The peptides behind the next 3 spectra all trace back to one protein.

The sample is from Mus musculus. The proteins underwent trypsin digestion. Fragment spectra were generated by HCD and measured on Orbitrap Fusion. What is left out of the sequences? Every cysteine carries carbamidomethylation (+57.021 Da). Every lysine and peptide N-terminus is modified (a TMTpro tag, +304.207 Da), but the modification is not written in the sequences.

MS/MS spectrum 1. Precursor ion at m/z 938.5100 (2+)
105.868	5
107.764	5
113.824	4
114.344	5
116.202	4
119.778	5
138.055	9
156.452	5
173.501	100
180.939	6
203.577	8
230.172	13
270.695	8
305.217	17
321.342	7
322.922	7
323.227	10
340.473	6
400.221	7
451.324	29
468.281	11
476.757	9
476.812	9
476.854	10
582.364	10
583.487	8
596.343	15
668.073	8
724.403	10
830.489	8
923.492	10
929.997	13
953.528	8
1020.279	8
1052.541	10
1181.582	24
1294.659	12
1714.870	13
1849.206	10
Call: YQQAQEEIMK, high, 99%
Fragment assignments:
105.868	5	unknown
107.764	5	unknown
113.824	4	unknown
114.344	5	unknown
116.202	4	unknown
119.778	5	unknown
138.055	9	unknown
156.452	5	unknown
173.501	100	unknown
180.939	6	unknown
203.577	8	unknown
230.172	13	unknown
270.695	8	unknown
305.217	17	cleaved tag
321.342	7	unknown
322.922	7	unknown
323.227	10	unknown
340.473	6	unknown
400.221	7	unknown
451.324	29	y1
468.281	11	b1
476.757	9	unknown
476.812	9	unknown
476.854	10	unknown
582.364	10	y2
583.487	8	unknown
596.343	15	b2
668.073	8	unknown
724.403	10	b3
830.489	8	unknown
923.492	10	b5
929.997	13	precursor-NH3^2+
953.528	8	y5
1020.279	8	unknown
1052.541	10	b6
1181.582	24	b7
1294.659	12	b8
1714.870	13	unknown
1849.206	10	unknown

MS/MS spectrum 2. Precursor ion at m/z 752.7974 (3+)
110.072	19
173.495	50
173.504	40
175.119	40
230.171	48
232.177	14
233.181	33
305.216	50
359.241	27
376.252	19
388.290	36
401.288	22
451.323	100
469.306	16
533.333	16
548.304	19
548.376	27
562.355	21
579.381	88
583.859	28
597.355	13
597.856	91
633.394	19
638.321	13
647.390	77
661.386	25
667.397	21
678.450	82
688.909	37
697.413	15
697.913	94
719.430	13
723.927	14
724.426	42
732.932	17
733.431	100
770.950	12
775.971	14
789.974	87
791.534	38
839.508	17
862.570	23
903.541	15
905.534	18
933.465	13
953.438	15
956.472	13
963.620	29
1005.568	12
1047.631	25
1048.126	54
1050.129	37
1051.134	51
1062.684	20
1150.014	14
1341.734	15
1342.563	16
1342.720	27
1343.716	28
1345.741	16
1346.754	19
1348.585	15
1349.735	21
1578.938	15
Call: AKEQEVTALVQK, high, 99%
Fragment assignments:
110.072	19	unknown
173.495	50	unknown
173.504	40	unknown
175.119	40	unknown
230.171	48	unknown
232.177	14	unknown
233.181	33	unknown
305.216	50	cleaved tag
359.241	27	unknown
376.252	19	b1
388.290	36	unknown
401.288	22	unknown
451.323	100	y1
469.306	16	b3^2+
533.333	16	b4^2+
548.304	19	unknown
548.376	27	unknown
562.355	21	y2-NH3
579.381	88	y2
583.859	28	unknown
597.355	13	unknown
597.856	91	b5^2+
633.394	19	unknown
638.321	13	unknown
647.390	77	b6^2+
661.386	25	unknown
667.397	21	unknown
678.450	82	y3
688.909	37	b7-H2O^2+
697.413	15	unknown
697.913	94	b7^2+
719.430	13	unknown
723.927	14	unknown
724.426	42	b8-H2O^2+
732.932	17	unknown
733.431	100	b8^2+
770.950	12	unknown
775.971	14	unknown
789.974	87	b9^2+
791.534	38	y4
839.508	17	b10^2+
862.570	23	y5
903.541	15	b11^2+
905.534	18	unknown
933.465	13	unknown
953.438	15	unknown
956.472	13	unknown
963.620	29	y6
1005.568	12	unknown
1047.631	25	unknown
1048.126	54	unknown
1050.129	37	unknown
1051.134	51	unknown
1062.684	20	y7
1150.014	14	unknown
1341.734	15	unknown
1342.563	16	unknown
1342.720	27	unknown
1343.716	28	unknown
1345.741	16	unknown
1346.754	19	unknown
1348.585	15	unknown
1349.735	21	unknown
1578.938	15	b9

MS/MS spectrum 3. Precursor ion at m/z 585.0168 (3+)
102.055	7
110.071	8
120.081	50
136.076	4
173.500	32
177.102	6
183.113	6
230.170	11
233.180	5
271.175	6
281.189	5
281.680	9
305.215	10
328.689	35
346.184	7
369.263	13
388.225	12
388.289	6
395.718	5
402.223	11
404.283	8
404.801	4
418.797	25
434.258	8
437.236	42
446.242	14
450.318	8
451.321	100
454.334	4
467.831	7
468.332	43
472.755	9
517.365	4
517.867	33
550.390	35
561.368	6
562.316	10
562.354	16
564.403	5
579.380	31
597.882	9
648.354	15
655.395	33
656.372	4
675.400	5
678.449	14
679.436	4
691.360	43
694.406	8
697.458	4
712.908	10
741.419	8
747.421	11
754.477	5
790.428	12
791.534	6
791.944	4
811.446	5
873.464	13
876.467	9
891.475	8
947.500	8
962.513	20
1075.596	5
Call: EQEVTALVQK, high, 99%
Fragment assignments:
102.055	7	immonium E
110.071	8	unknown
120.081	50	unknown
136.076	4	unknown
173.500	32	unknown
177.102	6	unknown
183.113	6	unknown
230.170	11	unknown
233.180	5	unknown
271.175	6	unknown
281.189	5	unknown
281.680	9	y2-NH3^2+
305.215	10	cleaved tag
328.689	35	unknown
346.184	7	unknown
369.263	13	unknown
388.225	12	unknown
388.289	6	unknown
395.718	5	unknown
402.223	11	unknown
404.283	8	unknown
404.801	4	unknown
418.797	25	unknown
434.258	8	b1
437.236	42	unknown
446.242	14	unknown
450.318	8	unknown
451.321	100	y1
454.334	4	unknown
467.831	7	unknown
468.332	43	unknown
472.755	9	unknown
517.365	4	unknown
517.867	33	unknown
550.390	35	unknown
561.368	6	y2-H2O
562.316	10	b2
562.354	16	y2-NH3
564.403	5	unknown
579.380	31	y2
597.882	9	unknown
648.354	15	unknown
655.395	33	unknown
656.372	4	unknown
675.400	5	unknown
678.449	14	y3
679.436	4	unknown
691.360	43	b3
694.406	8	unknown
697.458	4	unknown
712.908	10	unknown
741.419	8	unknown
747.421	11	unknown
754.477	5	unknown
790.428	12	b4
791.534	6	y4
791.944	4	unknown
811.446	5	unknown
873.464	13	b5-H2O
876.467	9	unknown
891.475	8	b5
947.500	8	unknown
962.513	20	b6
1075.596	5	b7
Apparently also in the isolation window: VEDVEALDQK/3 at m/z 585.33, with b3 648.354, y3 694.406, b4 747.421, b5 876.467, b6 947.500

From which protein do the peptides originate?
Ankycorbin (Rai14, Q9EP71).

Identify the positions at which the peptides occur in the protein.
YQQAQEEIMK (601-610), AKEQEVTALVQK (843-854), EQEVTALVQK (845-854).

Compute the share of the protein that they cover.
22 of 979 residues, which is 2%.